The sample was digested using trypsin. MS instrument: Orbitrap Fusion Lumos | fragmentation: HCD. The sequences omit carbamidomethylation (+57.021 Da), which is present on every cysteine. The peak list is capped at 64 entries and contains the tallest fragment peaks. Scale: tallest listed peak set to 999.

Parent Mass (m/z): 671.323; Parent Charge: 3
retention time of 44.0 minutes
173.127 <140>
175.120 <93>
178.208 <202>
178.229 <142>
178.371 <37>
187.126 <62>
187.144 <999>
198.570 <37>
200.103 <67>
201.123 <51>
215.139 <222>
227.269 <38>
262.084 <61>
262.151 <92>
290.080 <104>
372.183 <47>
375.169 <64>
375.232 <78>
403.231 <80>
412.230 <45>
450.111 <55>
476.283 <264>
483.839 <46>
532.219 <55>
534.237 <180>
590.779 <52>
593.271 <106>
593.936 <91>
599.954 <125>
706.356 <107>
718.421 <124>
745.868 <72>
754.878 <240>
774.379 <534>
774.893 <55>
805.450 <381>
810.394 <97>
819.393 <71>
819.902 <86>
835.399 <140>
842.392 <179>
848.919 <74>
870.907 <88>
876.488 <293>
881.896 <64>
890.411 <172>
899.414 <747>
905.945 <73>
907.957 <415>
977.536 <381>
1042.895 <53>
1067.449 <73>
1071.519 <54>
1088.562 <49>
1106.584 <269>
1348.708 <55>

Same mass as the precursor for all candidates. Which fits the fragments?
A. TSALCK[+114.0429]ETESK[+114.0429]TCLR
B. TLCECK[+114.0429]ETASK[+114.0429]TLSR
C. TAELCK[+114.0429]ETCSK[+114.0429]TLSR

(B)

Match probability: 90%
What each peak is:
| m/z | ion |
|---|---|
| 175.120 | y(1) +R |
| 262.151 | y(2) +S |
| 375.232 | y(3) +L |
| 476.283 | y(4) +T |
| 718.421 | y(5) +K[+114.0429] |
| 805.450 | y(6) +S |
| 403.231 | y(6)^2+ |
| 876.488 | y(7) +A |
| 977.536 | y(8) +T |
| 1106.584 | y(9) +E |
| 1348.708 | y(10) +K[+114.0429] |
| 754.878 | y(11)^2+ +C |
| 819.393 | y(12)^2+ +E |
| 899.414 | y(13)^2+ +C |
| 215.139 | b(2) +TL |
| 375.169 | b(3) +C |
| 1088.562 | y(9)-H2O |
| 745.868 | y(11)-H2O^2+ |
| 810.394 | y(12)-H2O^2+ |
| 890.411 | y(13)-H2O^2+ |
| 187.144 | a(2) |
| 173.127 | internal LS-CO |
| 201.123 | internal LS |
| 262.084 | internal CE-CO |
| 290.080 | internal CE |
| 450.111 | internal CEC |
| 532.219 | internal ECK[+114.0429] |